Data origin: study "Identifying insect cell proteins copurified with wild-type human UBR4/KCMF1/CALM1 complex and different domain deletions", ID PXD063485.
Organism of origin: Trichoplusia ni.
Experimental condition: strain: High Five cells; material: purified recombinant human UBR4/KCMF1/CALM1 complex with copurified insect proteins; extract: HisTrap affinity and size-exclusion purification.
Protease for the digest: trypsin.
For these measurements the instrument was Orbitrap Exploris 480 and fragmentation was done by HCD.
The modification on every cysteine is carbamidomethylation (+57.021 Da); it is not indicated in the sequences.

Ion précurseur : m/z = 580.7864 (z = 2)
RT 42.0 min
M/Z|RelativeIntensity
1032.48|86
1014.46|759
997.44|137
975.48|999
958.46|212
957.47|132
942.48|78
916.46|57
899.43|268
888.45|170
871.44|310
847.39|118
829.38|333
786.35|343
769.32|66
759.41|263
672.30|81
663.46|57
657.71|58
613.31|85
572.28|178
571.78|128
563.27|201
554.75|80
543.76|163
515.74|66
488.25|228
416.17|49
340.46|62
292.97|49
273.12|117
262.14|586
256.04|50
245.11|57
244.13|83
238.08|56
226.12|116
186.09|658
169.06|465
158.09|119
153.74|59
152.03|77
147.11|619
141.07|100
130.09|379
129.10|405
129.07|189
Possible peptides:
- GQSENRNIDK | near certain
Mods: none
Molecular formula: C45H77N17O19
Precursor mass error: +0.1 ppm
Intensity explained: 80%
Bond coverage: 7 of 9
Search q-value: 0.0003
From protein: Ankyrin repeat domain-containing protein 17 isoform X1 (LOC113496677, A0A7E5VUF2)
Measured neutral mass: 1159.558 Da
Peak identities:
y1-18: 129.10
y1-17: 130.09
y1: 147.11
a2: 158.09
b2-17: 169.06
b2: 186.09
y2-18: 244.13
y2-17: 245.11
y2: 262.14
b3: 273.12
y8(2+): 488.25
y9-17(2+): 543.76
precursor-18(2+): 571.78
precursor-17(2+): 572.28
b6: 672.30
y6: 759.41
b7-17: 769.32
b7: 786.35
a8: 871.44
y7: 888.45
b8: 899.43
y8-18: 957.47
y8-17: 958.46
y8: 975.48
b9-17: 997.44
b9: 1014.46